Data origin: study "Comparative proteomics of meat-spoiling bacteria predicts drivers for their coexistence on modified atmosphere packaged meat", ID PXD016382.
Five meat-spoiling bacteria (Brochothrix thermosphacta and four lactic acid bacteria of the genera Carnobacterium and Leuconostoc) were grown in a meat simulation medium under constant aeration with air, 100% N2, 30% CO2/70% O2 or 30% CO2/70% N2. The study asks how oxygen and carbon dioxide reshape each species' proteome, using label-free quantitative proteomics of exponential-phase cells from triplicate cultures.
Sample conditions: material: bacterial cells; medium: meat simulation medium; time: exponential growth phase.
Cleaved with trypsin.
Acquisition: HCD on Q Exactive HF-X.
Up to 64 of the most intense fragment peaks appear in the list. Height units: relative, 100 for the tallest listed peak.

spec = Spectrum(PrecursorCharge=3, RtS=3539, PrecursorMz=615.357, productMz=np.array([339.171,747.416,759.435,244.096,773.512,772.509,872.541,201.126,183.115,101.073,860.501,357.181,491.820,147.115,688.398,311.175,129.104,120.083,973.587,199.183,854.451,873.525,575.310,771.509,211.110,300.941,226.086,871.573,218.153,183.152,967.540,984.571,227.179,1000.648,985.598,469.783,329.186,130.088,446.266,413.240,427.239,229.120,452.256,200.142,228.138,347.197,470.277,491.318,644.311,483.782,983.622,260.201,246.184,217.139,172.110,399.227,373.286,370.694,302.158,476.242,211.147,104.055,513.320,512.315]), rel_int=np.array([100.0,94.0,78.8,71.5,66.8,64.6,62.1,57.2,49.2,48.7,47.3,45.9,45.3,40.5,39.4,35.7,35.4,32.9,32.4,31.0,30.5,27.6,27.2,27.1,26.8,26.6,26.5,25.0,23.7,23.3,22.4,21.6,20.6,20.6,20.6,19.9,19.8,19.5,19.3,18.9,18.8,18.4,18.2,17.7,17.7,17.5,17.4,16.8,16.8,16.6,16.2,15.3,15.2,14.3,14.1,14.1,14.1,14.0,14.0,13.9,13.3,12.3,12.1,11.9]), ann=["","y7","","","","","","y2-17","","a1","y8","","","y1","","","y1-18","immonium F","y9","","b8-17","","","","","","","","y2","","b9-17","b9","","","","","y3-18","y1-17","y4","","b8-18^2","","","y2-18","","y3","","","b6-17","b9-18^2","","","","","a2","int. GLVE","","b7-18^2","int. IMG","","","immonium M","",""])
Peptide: QAGFKEPILIMGLVEAK 90%
Modifications: none; Explained intensity: 37%; Bond coverage: 7 of 16; Protein match: Alanine racemase (alr, A0AAW9JZ65)